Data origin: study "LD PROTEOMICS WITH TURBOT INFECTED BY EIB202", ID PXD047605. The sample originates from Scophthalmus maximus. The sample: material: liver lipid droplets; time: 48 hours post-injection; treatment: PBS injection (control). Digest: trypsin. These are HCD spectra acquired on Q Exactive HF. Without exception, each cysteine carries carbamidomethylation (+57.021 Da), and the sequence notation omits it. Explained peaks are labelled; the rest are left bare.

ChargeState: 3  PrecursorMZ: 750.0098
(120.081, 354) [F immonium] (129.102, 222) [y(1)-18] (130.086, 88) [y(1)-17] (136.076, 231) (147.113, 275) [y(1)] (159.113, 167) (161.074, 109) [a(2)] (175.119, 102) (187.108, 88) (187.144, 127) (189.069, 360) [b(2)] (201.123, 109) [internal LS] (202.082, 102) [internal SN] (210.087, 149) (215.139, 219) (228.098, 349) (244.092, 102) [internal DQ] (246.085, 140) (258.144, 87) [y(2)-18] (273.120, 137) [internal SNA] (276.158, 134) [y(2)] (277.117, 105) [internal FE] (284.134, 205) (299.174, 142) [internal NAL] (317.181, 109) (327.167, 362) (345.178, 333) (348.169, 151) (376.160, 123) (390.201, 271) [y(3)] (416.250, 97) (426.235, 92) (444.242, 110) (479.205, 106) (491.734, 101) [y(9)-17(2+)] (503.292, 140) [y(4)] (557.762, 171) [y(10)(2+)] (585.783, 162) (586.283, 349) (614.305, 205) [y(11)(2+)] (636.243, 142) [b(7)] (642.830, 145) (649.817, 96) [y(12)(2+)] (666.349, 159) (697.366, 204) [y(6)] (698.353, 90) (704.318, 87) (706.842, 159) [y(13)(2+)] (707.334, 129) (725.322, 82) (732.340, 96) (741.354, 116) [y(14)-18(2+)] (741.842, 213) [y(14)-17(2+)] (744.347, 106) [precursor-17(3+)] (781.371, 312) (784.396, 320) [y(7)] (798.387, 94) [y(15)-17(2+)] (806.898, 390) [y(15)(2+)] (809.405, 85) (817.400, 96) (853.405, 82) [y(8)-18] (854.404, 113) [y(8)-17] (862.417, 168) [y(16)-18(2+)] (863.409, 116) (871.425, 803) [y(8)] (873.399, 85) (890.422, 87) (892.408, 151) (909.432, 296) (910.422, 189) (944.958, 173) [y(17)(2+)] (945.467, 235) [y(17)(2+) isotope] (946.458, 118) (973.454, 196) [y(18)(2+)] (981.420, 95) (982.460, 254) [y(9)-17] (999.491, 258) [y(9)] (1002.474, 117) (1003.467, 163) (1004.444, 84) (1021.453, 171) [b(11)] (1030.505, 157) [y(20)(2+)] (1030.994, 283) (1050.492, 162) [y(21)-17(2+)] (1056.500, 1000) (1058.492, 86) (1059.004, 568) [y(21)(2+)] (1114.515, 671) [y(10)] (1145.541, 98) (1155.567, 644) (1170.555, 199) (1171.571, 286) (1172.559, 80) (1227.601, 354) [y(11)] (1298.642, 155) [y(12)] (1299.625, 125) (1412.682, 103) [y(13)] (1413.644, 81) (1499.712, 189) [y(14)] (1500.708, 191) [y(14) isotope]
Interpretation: MGGGGFELSNALDQSSGHLNEK [0.90]
Formula: C93H146N28O35S; Calculated monoisotopic mass: 2247.0226 Da; Mass error: -6.7 ppm; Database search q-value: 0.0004; Observed mass: 2247.008 Da; Residues whose order the peaks leave open: F6-E7, G17-H18